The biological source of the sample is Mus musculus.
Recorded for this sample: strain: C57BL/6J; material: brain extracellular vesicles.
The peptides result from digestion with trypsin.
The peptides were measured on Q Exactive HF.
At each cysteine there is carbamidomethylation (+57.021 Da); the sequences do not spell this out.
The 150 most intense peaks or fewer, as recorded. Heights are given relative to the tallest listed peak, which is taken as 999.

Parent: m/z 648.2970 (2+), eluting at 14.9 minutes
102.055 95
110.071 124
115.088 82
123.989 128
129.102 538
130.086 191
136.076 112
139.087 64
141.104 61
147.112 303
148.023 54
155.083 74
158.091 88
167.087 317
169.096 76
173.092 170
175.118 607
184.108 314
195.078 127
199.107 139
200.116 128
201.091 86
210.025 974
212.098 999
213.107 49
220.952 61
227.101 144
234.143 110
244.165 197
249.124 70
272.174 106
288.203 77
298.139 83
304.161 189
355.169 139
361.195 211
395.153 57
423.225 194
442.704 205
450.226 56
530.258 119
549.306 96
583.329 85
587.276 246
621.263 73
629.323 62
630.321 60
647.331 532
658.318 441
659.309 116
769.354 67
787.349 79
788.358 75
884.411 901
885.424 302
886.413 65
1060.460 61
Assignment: AEPNPEAGPEER - 0.99
Precursor mass error: +0.4 ppm
Source protein: Diacylglycerol kinase zeta (Dgkz, Q80UP3)
Location: 424-435
Protein's organism: Mus musculus
Residues whose order the peaks leave open: A1-E2, P9-E10
Marked peaks:
102.055	Imm-E
158.091	y1-NH3
173.092	a2
175.118	y1
201.091	b2
298.139	b3
304.161	y2
395.153	b4-NH3
442.704	y8^2+
530.258	y4
587.276	y5
621.263	b6-NH3
658.318	y6
769.354	y7-H2O
787.349	y7
788.358	y7 iso1
884.411	y8